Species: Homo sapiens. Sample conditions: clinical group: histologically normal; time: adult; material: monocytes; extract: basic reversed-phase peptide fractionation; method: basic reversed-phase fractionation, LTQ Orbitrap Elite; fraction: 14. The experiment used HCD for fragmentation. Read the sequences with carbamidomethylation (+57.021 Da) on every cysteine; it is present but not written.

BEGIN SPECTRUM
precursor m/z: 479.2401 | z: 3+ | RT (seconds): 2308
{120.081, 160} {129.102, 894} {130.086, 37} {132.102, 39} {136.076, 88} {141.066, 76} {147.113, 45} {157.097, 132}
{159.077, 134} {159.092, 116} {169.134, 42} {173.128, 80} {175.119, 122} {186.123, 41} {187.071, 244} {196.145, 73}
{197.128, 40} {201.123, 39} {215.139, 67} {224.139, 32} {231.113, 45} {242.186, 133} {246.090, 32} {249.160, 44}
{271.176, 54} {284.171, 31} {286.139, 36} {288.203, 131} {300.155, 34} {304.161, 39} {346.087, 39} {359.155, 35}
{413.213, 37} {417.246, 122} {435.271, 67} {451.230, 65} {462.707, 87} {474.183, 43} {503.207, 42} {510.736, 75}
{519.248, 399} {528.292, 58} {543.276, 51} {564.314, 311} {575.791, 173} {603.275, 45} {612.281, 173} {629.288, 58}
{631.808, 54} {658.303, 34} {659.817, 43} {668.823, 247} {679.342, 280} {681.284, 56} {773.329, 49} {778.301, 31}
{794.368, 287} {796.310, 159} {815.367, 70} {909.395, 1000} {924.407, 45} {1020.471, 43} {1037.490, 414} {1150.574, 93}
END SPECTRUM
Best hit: VGELKDDDFERI (0.99)
Elemental formula: C62H98N16O23 | Calculated mass: 1434.6991 Da | Error: -0.4 ppm | Explained intensity: 71% | Bonds covered: 11 of 11 | From protein: Dual specificity mitogen-activated protein kinase kinase 2 (MAP2K2, P36507) | Residues: 64-75 | Residues whose order the peaks leave open: none
Marked peaks: [(132.102, "y1"), (288.203, "y2"), (417.246, "y3"), (564.314, "y4"), (679.342, "y5"), (794.368, "y6"), (909.395, "y7"), (1037.490, "y8"), (519.248, "y8^2"), (1150.574, "y9"), (575.791, "y9^2"), (668.823, "y11^2"), (157.097, "b2"), (286.139, "b3"), (271.176, "y2-17"), (1020.471, "y8-17"), (510.736, "y8-17^2"), (659.817, "y11-18^2"), (129.102, "a2"), (159.077, "int. GE-28"), (187.071, "int. GE"), (242.186, "int. LK"), (300.155, "int. GEL"), (346.087, "int. DDD"), (359.155, "int. KDD"), (474.183, "int. KDDD"), (120.081, "immonium F")]